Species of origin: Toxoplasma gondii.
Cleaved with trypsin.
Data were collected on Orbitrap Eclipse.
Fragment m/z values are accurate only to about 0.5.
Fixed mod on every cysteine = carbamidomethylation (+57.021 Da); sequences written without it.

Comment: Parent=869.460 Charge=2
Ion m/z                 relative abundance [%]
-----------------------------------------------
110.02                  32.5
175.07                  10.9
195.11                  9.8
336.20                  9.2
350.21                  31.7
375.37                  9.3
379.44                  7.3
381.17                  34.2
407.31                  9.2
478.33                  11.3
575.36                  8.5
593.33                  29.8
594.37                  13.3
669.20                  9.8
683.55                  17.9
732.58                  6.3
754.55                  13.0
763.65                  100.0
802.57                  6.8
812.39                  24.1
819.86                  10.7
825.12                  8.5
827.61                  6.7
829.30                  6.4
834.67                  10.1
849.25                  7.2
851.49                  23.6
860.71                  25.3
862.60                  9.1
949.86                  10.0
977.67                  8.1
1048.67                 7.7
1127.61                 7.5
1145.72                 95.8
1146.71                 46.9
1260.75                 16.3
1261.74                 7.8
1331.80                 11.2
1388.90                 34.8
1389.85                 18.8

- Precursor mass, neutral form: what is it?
  1736.905 Da, which is the difference m/z − 1.00728 multiplied by 2.

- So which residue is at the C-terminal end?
  R, that is, arginine.

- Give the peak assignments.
  175.07 (y1 +R); 375.37 (y3 +LS); 977.67 (y9); 1145.72 (y11 +PA); 1260.75 (y12 +D); 1331.80 (y13 +A); 1388.90 (y14 +G); 819.86 (y16^2+ +LH); 350.21 (b3 +VLH); 407.31 (b4 +G); 478.33 (b5 +A); 593.33 (b6 +D); 381.17 (b8^2+ +PA); 862.60 (b9 +T); 1127.61 (y11-18); 754.55 (y15-18^2+); 195.11 (b2-18); 379.44 (a4); 575.36 (y5 or b6-18); 763.65 (y7 or y15^2+); 860.71 (prec-18^2+); 110.02 (imm. H); 594.37 (b6 13C); 1146.71 (y11 13C); 1261.74 (y12 13C); 1389.85 (y14 13C)

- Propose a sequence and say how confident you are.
  VLHGADPATLTSAELSR, confident, 99%

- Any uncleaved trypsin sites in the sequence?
  Zero missed sites.